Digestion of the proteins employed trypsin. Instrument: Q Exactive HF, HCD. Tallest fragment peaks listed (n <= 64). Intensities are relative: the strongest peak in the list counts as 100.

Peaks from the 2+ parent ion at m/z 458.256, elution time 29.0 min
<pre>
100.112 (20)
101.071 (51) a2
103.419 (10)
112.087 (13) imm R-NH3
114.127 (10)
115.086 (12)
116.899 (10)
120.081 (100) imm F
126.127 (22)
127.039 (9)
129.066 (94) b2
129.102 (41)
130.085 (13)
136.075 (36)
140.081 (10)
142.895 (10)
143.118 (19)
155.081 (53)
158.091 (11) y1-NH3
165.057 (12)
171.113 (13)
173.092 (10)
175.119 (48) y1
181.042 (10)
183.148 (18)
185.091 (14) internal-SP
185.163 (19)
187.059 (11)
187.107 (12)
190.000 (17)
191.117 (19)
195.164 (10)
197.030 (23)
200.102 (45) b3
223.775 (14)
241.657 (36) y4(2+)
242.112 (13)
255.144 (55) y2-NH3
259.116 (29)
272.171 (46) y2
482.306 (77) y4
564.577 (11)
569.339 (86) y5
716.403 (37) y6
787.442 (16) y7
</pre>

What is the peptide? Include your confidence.
  GAAFSPIPR [99%]